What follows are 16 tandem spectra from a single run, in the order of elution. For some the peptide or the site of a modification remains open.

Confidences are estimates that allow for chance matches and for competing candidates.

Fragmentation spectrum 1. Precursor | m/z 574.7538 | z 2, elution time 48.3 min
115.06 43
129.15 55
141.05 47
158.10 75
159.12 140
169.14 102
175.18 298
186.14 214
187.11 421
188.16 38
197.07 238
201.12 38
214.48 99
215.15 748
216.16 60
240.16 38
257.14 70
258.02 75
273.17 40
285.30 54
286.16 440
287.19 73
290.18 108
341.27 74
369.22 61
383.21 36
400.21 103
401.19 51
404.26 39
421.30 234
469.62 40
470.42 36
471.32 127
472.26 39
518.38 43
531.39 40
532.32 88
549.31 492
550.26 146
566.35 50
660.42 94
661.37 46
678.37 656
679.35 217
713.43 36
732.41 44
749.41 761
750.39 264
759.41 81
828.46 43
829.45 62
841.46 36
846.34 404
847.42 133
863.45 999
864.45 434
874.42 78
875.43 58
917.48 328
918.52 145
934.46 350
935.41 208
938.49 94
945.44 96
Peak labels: 175.18 -> y1; 290.18 -> y2; 421.30 -> y3; 549.31 -> y4; 678.37 -> y5; 749.41 -> y6; 863.45 -> y7; 934.46 -> y8; 215.15 -> b2; 286.16 -> b3; 400.21 -> b4; 471.32 -> b5; 158.10 -> y1-NH3; 273.17 -> y2-NH3; 404.26 -> y3-NH3; 531.39 -> y4-H2O; 532.32 -> y4-NH3; 660.42 -> y5-H2O; 732.41 -> y6-NH3; 917.48 -> y8-NH3; 197.07 -> b2-H2O; 383.21 -> b4-NH3; 841.46 -> b8-H2O; 187.11 -> a2; 472.26 -> b5 M+1; 550.26 -> y4 M+1; 679.35 -> y5 M+1; 750.39 -> y6 M+1; 864.45 -> y7 M+1; 918.52 -> y8-NH3 M+1; 935.41 -> y8 M+1
Hits:
- (+27.99)-SVANAEQMDR	80%
- S(+27.99)VANAEQMDR	10%
The site of the modification is ambiguous.

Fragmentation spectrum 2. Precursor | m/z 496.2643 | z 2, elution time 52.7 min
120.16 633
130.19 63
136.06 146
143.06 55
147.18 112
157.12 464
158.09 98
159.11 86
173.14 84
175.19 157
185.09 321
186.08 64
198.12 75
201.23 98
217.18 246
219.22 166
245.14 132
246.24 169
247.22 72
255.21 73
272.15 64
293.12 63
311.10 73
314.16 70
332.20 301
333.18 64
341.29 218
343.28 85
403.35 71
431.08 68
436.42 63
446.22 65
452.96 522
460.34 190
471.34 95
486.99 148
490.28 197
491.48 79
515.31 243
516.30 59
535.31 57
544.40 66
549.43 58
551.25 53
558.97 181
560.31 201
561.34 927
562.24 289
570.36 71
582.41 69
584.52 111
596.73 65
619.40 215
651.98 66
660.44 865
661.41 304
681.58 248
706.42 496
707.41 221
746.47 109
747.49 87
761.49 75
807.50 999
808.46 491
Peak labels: 175.19 -> y1; 460.34 -> y4; 561.34 -> y5; 660.44 -> y6; 807.50 -> y7; 452.96 -> y8^2+; 185.09 -> b2; 332.20 -> b3; 544.40 -> y5-NH3; 314.16 -> b3-H2O; 157.12 -> a2; 403.35 -> a4; 619.40 -> a6; 120.16 -> F immonium; 562.24 -> y5 M+1; 661.41 -> y6 M+1; 808.46 -> y7 M+1
Hits:
- SPFVTS(+27.99)GIR	85%

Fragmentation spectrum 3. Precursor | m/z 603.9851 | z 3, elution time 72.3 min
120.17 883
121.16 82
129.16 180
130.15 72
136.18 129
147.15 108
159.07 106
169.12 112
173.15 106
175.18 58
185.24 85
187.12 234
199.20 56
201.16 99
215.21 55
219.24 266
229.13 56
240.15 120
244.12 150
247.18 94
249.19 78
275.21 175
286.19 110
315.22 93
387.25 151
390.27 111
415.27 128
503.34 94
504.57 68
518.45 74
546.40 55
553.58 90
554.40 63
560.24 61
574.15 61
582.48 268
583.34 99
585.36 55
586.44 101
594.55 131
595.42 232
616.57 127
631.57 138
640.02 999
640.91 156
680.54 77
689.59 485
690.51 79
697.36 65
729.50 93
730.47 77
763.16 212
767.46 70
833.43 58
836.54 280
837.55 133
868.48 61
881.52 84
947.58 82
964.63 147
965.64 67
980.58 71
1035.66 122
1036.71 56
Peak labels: 147.15 -> y1; 275.21 -> y2; 390.27 -> y3; 503.34 -> y4; 616.57 -> y5; 836.54 -> y7; 964.63 -> y8; 1035.66 -> y9; 518.45 -> y9^2+; 582.48 -> y11^2+; 640.02 -> y12^2+; 689.59 -> y13^2+; 763.16 -> y14^2+; 187.12 -> b2; 286.19 -> b3; 129.16 -> y1-H2O; 947.58 -> y8-NH3; 680.54 -> y13-H2O^2+; 169.12 -> b2-H2O; 159.07 -> a2; 120.17 -> F immonium; 136.18 -> Y immonium; 837.55 -> y7 M+1; 965.64 -> y8 M+1; 1036.71 -> y9 M+1
Hits:
- EGVFVN(+0.98)GAAQGYLIDKK	98%

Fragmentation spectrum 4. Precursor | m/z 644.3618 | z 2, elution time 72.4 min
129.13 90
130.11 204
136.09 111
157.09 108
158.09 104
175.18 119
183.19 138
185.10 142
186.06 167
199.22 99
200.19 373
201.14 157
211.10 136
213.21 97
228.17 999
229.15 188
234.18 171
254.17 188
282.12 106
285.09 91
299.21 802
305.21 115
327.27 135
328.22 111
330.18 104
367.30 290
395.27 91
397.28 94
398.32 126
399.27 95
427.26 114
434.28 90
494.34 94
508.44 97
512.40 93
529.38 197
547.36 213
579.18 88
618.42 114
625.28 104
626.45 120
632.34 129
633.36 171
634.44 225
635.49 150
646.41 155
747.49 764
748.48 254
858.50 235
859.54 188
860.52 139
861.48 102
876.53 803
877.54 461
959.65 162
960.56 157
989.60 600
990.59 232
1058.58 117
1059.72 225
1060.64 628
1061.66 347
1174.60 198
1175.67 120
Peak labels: 234.18 -> y2; 305.21 -> y3; 547.36 -> y5; 646.41 -> y6; 747.49 -> y7; 876.53 -> y8; 989.60 -> y9; 1060.64 -> y10; 1174.60 -> y11; 228.17 -> b2; 299.21 -> b3; 129.13 -> y1-H2O; 130.11 -> y1-NH3; 529.38 -> y5-H2O; 858.50 -> y8-H2O; 211.10 -> b2-NH3; 282.12 -> b3-NH3; 395.27 -> b4-NH3; 625.28 -> b6-NH3; 200.19 -> a2; 748.48 -> y7 M+1; 877.54 -> y8 M+1; 990.59 -> y9 M+1; 1061.66 -> y10 M+1; 1175.67 -> y11 M+1
Hits:
- INALETVT(+27.99)IASK	85%

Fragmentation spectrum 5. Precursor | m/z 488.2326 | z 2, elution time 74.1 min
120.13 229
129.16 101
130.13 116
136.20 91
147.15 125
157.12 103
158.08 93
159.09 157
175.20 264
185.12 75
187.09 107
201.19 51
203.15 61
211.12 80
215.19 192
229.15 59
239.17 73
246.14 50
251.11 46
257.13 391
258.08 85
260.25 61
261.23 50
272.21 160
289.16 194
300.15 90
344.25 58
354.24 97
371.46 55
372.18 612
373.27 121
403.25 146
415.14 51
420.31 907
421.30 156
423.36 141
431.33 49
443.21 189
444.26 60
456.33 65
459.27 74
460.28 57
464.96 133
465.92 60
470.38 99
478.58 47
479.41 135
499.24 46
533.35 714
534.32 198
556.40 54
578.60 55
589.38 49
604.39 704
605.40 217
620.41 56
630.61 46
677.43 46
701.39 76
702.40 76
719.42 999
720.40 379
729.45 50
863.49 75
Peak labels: 175.20 -> y1; 289.16 -> y2; 420.31 -> y3; 533.35 -> y4; 604.39 -> y5; 719.42 -> y6; 158.08 -> b1; 257.13 -> b2; 372.18 -> b3; 443.21 -> b4; 556.40 -> b5; 157.12 -> y1-H2O; 272.21 -> y2-NH3; 403.25 -> y3-NH3; 701.39 -> y6-H2O; 702.40 -> y6-NH3; 239.17 -> b2-H2O; 354.24 -> b3-H2O; 130.13 -> a1; 229.15 -> a2; 344.25 -> a3; 479.41 -> parent-H2O^2+; 373.27 -> b3 M+1; 421.30 -> y3 M+1; 444.26 -> b4 M+1; 534.32 -> y4 M+1; 605.40 -> y5 M+1; 720.40 -> y6 M+1
Hits:
- (+27.99)-EVDAIMNR	85%

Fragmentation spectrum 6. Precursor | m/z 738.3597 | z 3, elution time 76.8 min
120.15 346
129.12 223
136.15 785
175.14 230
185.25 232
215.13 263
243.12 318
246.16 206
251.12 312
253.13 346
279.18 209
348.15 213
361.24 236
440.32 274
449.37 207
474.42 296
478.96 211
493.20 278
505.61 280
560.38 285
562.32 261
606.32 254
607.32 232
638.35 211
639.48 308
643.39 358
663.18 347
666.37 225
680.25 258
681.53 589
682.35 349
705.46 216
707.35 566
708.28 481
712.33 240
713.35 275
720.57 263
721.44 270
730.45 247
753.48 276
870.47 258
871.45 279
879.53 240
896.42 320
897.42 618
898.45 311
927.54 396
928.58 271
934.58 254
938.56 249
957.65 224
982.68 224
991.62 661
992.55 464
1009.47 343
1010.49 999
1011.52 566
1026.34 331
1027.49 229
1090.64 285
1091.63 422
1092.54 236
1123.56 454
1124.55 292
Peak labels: 175.14 -> y1; 493.20 -> y4; 606.32 -> y5; 707.35 -> y6; 934.58 -> y8; 1090.64 -> y10; 253.13 -> b2; 897.42 -> b8; 449.37 -> b8^2+; 1010.49 -> b9; 1123.56 -> b10; 562.32 -> b10^2+; 215.13 -> y2-NH3; 361.24 -> y3-H2O; 982.68 -> b18-H2O^2+; 991.62 -> y9 or b18^2+; 898.45 -> b8 M+1; 1011.52 -> b9 M+1; 1124.55 -> b10 M+1
Hits:
- HN(+0.98)NQGESELIVGNLTLNM(+15.99)GR	90%

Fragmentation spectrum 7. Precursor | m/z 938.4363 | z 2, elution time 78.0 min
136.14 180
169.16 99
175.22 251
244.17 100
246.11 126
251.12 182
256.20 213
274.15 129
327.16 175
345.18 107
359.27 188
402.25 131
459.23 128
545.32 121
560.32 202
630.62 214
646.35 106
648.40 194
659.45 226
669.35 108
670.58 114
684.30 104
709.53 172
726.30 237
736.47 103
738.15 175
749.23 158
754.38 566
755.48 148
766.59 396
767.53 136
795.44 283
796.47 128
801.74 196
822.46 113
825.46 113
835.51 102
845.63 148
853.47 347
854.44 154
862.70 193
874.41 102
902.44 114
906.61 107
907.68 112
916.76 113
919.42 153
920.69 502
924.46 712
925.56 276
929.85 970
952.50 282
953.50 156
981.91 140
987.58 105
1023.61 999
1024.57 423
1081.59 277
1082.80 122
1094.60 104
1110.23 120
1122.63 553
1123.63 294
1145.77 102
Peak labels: 175.22 -> y1; 359.27 -> y3; 545.32 -> y5; 648.40 -> y6; 795.44 -> y7; 924.46 -> y8; 1023.61 -> y9; 1122.63 -> y10; 630.62 -> y11^2+; 709.53 -> y13^2+; 738.15 -> y14^2+; 766.59 -> y15^2+; 845.63 -> y17^2+; 274.15 -> b3; 345.18 -> b4; 402.25 -> b5; 459.23 -> b6; 560.32 -> b7; 754.38 -> b9; 853.47 -> b10; 952.50 -> b11; 1081.59 -> b12; 169.16 -> b2-H2O; 256.20 -> b3-H2O; 327.16 -> b4-H2O; 736.47 -> b9-H2O; 835.51 -> b10-H2O; 246.11 -> a3; 825.46 -> a10; 929.85 -> parent-H2O^2+; 755.48 -> b9 M+1; 796.47 -> y7 M+1; 854.44 -> b10 M+1; 925.56 -> y8 M+1; 953.50 -> b11 M+1; 1024.57 -> y9 M+1; 1123.63 -> y10 M+1
Hits:
- [+27.9949]-TGSAGGTGHVVEFCGEAIR	40%

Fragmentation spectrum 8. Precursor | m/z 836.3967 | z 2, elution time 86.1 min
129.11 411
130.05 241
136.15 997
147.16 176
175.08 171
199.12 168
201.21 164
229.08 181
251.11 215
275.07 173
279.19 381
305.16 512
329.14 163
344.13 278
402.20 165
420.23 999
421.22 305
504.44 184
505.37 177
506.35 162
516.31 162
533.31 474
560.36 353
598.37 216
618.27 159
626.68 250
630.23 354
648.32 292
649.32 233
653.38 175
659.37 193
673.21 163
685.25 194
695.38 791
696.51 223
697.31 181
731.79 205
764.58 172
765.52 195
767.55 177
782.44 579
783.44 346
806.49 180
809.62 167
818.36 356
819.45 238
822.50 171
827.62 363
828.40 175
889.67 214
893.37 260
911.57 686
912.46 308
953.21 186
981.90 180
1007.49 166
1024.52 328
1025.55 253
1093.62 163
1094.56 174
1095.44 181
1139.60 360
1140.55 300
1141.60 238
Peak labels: 147.16 -> y1; 275.07 -> y2; 598.37 -> y5; 695.38 -> y6; 782.44 -> y7; 911.57 -> y8; 1024.52 -> y9; 1139.60 -> y10; 305.16 -> b2; 420.23 -> b3; 533.31 -> b4; 648.32 -> b5; 129.11 -> y1-H2O; 1007.49 -> y9-NH3; 402.20 -> b3-H2O; 630.23 -> b5-H2O; 827.62 -> parent-H2O^2+; 136.15 -> Y immonium; 421.22 -> b3 M+1; 696.51 -> y6 M+1; 783.44 -> y7 M+1; 912.46 -> y8 M+1; 1025.55 -> y9 M+1; 1140.55 -> y10 M+1
Hits:
- (+27.99)-LYDLDIESPGHEQK	85%

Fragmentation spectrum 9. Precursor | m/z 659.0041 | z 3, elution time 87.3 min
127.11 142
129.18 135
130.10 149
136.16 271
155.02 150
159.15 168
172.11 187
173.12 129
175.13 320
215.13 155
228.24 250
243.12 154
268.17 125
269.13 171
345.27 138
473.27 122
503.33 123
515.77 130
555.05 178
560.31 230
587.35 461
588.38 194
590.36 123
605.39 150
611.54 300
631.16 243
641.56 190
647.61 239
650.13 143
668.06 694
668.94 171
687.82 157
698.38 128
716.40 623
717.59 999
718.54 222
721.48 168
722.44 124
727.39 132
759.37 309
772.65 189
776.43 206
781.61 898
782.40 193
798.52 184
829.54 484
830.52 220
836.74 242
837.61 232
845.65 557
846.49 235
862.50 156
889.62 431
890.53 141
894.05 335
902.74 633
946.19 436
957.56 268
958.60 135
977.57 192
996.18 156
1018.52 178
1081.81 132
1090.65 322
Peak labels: 175.13 -> y1; 345.27 -> y3; 473.27 -> y4; 587.35 -> y5; 716.40 -> y6; 829.54 -> y7; 957.56 -> y8; 555.05 -> y9^2+; 611.54 -> y10^2+; 668.06 -> y11^2+; 717.59 -> y12^2+; 781.61 -> y13^2+; 845.65 -> y14^2+; 902.74 -> y15^2+; 172.11 -> b2; 1018.52 -> b9; 698.38 -> y6-H2O; 268.17 -> b3-H2O; 269.13 -> b3-NH3; 588.38 -> y5 M+1; 830.52 -> y7 M+1; 958.60 -> y8 M+1
Hits:
- GNNQQVLLEQLENQGIR with a sodium ion in place of a proton (+21.982 Da); the site is not settled	90%

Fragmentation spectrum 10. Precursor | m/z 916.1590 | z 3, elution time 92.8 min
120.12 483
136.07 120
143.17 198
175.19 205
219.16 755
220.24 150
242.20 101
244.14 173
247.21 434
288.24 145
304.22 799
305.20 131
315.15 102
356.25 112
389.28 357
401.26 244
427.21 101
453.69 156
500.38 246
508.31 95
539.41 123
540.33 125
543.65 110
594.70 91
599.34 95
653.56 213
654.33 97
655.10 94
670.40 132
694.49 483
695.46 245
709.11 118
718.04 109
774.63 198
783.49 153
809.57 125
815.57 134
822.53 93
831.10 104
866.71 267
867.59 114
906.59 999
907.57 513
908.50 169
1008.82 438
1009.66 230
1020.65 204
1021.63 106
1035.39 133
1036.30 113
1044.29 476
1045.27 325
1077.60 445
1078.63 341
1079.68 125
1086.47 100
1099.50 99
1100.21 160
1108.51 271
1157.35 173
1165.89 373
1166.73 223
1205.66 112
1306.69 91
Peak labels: 175.19 -> y1; 288.24 -> y2; 401.26 -> y3; 500.38 -> y4; 694.49 -> y6; 809.57 -> y7; 906.59 -> y8; 1020.65 -> y9; 1077.60 -> y10; 539.41 -> y10^2+; 1205.66 -> y11; 1306.69 -> y12; 718.04 -> y13^2+; 774.63 -> y14^2+; 831.10 -> y15^2+; 866.71 -> y16^2+; 1008.82 -> y19^2+; 1044.29 -> y20^2+; 1108.51 -> y21^2+; 1165.89 -> y22^2+; 247.21 -> b2; 304.22 -> b3; 1086.47 -> b11; 709.11 -> y13-H2O^2+; 219.16 -> a2; 389.28 -> a4; 120.12 -> F immonium; 695.46 -> y6 M+1; 907.57 -> y8 M+1; 1021.63 -> y9 M+1; 1078.63 -> y10 M+1
Hits:
- FVGIN(+0.98)QAGQVALLQTQGNPDGHVILR	45%
- FVGINQ(+0.98)AGQVALLQTQGNPDGHVILR	30%
- FVGINQAGQ(+0.98)VALLQTQGNPDGHVILR	20%
The site of the modification is ambiguous.

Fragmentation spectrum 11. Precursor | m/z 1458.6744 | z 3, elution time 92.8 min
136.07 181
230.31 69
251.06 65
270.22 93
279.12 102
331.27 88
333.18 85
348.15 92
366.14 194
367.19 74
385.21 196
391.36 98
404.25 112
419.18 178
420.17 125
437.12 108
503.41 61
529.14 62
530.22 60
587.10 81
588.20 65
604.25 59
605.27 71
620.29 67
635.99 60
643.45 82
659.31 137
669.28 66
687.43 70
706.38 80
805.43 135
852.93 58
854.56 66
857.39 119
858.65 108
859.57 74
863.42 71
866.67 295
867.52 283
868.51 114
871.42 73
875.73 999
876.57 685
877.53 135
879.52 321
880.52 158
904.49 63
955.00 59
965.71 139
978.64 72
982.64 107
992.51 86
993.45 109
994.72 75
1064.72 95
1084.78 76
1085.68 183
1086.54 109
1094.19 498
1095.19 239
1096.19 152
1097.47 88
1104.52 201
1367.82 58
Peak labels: 230.31 -> y4^2+; 805.43 -> b7; 385.21 -> y3-NH3; 659.31 -> b6-NH3; 1094.19 -> b19-H2O^2+
Hits:
- LLFMGNEFAQGREWN(+0.98)HDASLDWHLLEGGDNWHHGVQR as its M+1 isotope	15%
- LLFMGNEFAQGREWNHDASLDWHLLEGGDN(+0.98)WHHGVQR as its M+1 isotope	15%
- LLFMGNEFAQ(+0.98)GREWNHDASLDWHLLEGGDNWHHGVQR as its M+1 isotope	5%

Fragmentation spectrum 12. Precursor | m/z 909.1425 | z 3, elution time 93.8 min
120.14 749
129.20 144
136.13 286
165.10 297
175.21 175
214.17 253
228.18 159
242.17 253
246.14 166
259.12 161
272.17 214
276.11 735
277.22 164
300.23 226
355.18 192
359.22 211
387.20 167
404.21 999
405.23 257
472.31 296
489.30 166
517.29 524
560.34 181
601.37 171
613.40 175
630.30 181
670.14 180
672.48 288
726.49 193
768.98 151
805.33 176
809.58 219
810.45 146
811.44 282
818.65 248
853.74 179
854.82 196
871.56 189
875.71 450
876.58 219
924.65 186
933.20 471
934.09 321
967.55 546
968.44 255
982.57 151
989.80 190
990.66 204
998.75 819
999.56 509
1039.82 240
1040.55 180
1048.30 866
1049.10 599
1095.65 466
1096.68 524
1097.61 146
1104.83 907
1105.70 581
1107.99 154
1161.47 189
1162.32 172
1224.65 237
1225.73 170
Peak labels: 175.21 -> y1; 246.14 -> y2; 359.22 -> y3; 472.31 -> y4; 601.37 -> y5; 672.48 -> y6; 967.55 -> y9; 1095.65 -> y10; 1224.65 -> y11; 818.65 -> y15^2+; 875.71 -> y16^2+; 933.20 -> y17^2+; 998.75 -> y18^2+; 1048.30 -> y19^2+; 1104.83 -> y20^2+; 1161.47 -> y21^2+; 276.11 -> b2; 404.21 -> b3; 517.29 -> b4; 630.30 -> b5; 228.18 -> y2-H2O; 387.20 -> b3-NH3; 489.30 -> a4; 259.12 -> b2-NH3 or b4^2+; 809.58 -> y7 or y15-H2O^2+; 120.14 -> F immonium; 405.23 -> b3 M+1; 968.44 -> y9 M+1; 1225.73 -> y11 M+1
Hits:
- FQQIIVMDNGQIIEQGTHAELLAR as its M+1 isotope	70%
- FQQIIVMDN(+0.98)GQIIEQGTHAELLAR	15%

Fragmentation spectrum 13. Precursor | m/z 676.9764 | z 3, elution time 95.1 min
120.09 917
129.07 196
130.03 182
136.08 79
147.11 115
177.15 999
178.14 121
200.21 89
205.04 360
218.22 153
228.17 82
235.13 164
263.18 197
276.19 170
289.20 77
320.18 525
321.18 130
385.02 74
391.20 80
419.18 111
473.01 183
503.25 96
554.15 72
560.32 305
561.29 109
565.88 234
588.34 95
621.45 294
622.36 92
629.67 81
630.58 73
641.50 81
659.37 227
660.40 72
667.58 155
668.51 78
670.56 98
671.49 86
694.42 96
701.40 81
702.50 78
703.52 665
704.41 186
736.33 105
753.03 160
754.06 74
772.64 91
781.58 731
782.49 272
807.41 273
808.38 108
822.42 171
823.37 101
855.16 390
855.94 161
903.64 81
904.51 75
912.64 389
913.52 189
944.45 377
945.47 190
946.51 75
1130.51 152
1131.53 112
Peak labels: 147.11 -> y1; 218.22 -> y2; 289.20 -> y3; 736.33 -> y8; 807.41 -> y9; 944.45 -> y10; 473.01 -> y10^2+; 1130.51 -> y11; 565.88 -> y11^2+; 629.67 -> y12^2+; 703.52 -> y13^2+; 753.03 -> y14^2+; 781.58 -> y15^2+; 855.16 -> y16^2+; 912.64 -> y17^2+; 205.04 -> b2; 320.18 -> b3; 200.21 -> y2-H2O; 694.42 -> y13-H2O^2+; 177.15 -> a2; 621.45 -> y7 or y12-NH3^2+; 120.09 -> F immonium; 808.38 -> y9 M+1; 945.47 -> y10 M+1; 1131.53 -> y11 M+1
Hits:
- GFDFGVFQWHADGSSTAAK as its M+1 isotope	65%
- GFDFGVFQ(+0.98)WHADGSSTAAK	15%
Either deamidation, or the instrument picked a heavier isotope.

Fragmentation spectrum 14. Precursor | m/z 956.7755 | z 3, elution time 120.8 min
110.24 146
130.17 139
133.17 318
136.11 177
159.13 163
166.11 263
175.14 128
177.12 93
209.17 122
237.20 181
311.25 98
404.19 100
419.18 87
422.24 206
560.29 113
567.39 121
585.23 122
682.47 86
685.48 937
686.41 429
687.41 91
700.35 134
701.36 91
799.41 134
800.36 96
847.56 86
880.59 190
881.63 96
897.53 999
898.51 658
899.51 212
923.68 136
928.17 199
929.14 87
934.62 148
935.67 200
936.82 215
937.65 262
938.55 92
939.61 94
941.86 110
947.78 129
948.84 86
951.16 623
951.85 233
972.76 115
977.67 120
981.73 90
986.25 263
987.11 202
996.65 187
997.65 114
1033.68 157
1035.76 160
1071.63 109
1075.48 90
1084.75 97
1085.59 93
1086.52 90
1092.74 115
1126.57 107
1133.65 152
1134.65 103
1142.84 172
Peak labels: 175.14 -> y1; 685.48 -> y6; 897.53 -> y8; 996.65 -> y9; 1133.65 -> y10; 935.67 -> y16^2+; 986.25 -> y17^2+; 1035.76 -> y18^2+; 1142.84 -> y20^2+; 166.11 -> b1; 237.20 -> b2; 422.24 -> b4; 585.23 -> b5; 700.35 -> b6; 799.41 -> b7; 1092.74 -> b19^2+; 404.19 -> b4-H2O; 209.17 -> a2; 951.16 -> parent-H2O^3+; 136.11 -> Y immonium; 686.41 -> y6 M+1; 997.65 -> y9 M+1; 1134.65 -> y10 M+1
Hits:
- [+27.9949]-HAGQYDVVTCMEMLEHVPDPQSVVR	35%

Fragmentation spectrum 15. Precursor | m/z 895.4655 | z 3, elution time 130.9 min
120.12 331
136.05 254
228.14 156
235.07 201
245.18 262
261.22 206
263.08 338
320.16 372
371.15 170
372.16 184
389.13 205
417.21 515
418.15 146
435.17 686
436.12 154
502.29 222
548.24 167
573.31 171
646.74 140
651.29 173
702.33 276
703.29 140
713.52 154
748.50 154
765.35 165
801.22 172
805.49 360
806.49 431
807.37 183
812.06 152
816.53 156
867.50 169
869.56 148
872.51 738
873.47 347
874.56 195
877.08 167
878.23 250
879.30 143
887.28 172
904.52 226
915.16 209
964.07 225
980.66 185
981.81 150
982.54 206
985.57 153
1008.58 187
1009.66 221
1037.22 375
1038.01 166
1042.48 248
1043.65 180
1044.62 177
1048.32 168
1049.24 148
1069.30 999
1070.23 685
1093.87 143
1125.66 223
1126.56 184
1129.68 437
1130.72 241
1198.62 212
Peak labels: 261.22 -> y2; 389.13 -> y3; 502.29 -> y4; 573.31 -> y5; 702.33 -> y6; 872.51 -> y8; 985.57 -> y9; 1042.48 -> y10; 1129.68 -> y11; 964.07 -> y18^2+; 1069.30 -> y20^2+; 1125.66 -> y21^2+; 263.08 -> b2; 320.16 -> b3; 435.17 -> b4; 548.24 -> b5; 1198.62 -> b11; 372.16 -> y3-NH3; 245.18 -> b2-H2O; 417.21 -> b4-H2O; 235.07 -> a2; 120.12 -> F immonium; 418.15 -> b4-H2O M+1; 436.12 -> b4 M+1; 703.29 -> y6 M+1; 873.47 -> y8 M+1; 1043.65 -> y10 M+1; 1130.72 -> y11 M+1
Hits:
- (+27.99)-SFGDIPLVHGM(+15.99)PFISGIGIEALQNK	65%
- S(+27.99)FGDIPLVHGM(+15.99)PFISGIGIEALQNK	20%
The site of the modification is ambiguous.

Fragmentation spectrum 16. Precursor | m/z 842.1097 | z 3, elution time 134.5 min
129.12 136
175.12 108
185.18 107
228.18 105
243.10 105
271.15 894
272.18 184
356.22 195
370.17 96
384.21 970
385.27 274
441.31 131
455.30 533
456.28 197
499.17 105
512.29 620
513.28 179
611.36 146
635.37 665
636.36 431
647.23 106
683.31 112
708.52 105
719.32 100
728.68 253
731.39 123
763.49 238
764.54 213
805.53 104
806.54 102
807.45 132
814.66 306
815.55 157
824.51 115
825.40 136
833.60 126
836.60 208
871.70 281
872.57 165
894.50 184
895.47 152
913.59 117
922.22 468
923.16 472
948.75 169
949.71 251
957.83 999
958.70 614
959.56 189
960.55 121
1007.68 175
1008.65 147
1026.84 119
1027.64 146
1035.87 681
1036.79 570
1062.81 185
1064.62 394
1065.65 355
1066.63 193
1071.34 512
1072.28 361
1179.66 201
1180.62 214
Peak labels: 175.12 -> y1; 635.37 -> y5; 763.49 -> y6; 894.50 -> y7; 1007.68 -> y8; 1064.62 -> y9; 1179.66 -> y10; 728.68 -> y12^2+; 814.66 -> y14^2+; 871.70 -> y15^2+; 922.22 -> y16^2+; 957.83 -> y17^2+; 1035.87 -> y19^2+; 1071.34 -> y20^2+; 271.15 -> b2; 384.21 -> b3; 455.30 -> b4; 512.29 -> b5; 611.36 -> b6; 243.10 -> a2; 356.22 -> a3; 385.27 -> b3 M+1; 456.28 -> b4 M+1; 513.28 -> b5 M+1
Hits:
- (+27.99)-ELLAGVATNTAYLDGLMKPYLSR	90%

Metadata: The proteins had been digested by trypsin. Spectra from Orbitrap Fusion, fragmentation method HCD. Fragment masses are of low resolution, good to about 0.5 m/z.